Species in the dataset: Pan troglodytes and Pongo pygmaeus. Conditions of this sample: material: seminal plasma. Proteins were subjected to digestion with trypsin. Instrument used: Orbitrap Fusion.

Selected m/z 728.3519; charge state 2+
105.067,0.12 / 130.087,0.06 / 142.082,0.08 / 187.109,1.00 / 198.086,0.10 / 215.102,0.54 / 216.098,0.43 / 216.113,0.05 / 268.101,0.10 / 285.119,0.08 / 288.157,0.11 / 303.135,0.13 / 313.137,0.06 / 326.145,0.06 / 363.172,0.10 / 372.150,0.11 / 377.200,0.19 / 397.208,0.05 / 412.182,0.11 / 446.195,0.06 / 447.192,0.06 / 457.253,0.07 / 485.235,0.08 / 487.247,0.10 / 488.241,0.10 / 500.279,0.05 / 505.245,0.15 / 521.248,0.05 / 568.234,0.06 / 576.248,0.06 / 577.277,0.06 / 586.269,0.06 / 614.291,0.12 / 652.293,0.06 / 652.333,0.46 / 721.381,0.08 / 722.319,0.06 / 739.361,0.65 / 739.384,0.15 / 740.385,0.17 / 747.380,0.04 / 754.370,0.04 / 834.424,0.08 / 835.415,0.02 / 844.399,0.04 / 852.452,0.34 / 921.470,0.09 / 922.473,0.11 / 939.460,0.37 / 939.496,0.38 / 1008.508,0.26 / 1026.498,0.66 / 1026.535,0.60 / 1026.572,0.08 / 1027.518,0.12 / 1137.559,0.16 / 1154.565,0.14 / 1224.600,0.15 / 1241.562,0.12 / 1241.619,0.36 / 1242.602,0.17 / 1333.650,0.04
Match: DVSQSSISFQTEK, probability 99%
Mods: none; Mass error: +0.2 ppm; Matched intensity: 62%; Cleavages seen: 8 of 12; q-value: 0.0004
Peak assignments: y3 = 377.200, y5 = 652.333, y6 = 739.361, y7 = 852.452, y8 = 939.496, y9 = 1026.498, y10 = 1154.565, y11 = 1241.619, b2 = 215.102, y1-NH3 = 130.087, y4-H2O = 487.247, y4-NH3 = 488.241, y7-H2O = 834.424, y7-NH3 = 835.415, y8-H2O = 921.470, y9-H2O = 1008.508, y9-NH3++ = 505.245, y10-NH3 = 1137.559, b4-H2O = 412.182, a2 = 187.109, internal SQ-H2O = 198.086, internal SQ = 216.098, internal SSI = 288.157